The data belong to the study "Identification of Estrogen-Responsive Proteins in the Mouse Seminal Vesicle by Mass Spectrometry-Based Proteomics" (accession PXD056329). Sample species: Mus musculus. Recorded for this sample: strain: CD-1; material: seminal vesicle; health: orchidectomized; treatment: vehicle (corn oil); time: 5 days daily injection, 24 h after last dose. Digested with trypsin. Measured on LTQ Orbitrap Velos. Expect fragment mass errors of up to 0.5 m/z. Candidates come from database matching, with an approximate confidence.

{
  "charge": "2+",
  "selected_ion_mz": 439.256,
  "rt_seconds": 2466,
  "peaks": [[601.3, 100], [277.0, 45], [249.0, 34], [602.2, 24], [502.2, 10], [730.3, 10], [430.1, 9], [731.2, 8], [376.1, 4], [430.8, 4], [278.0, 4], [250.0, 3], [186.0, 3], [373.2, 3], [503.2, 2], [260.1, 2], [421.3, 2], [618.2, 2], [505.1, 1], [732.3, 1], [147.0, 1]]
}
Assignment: EFIDLLK (confidence 45%) or EFIDILK (confidence 45%)
The sequence fits with Ile and with Leu.
Observed mass: 876.497 Da
Fragment matches (top candidate): {"y1 +K": 147.0, "y2 +L": 260.1, "y3 +L": 373.2, "y5 +ID": 601.3, "b2 +EF": 277.0, "b4 +ID": 505.1, "b5 +L": 618.2, "y6-H2O": 730.3, "a2": 249.0, "parent-H2O 2+": 430.1, "y5 13C": 602.2}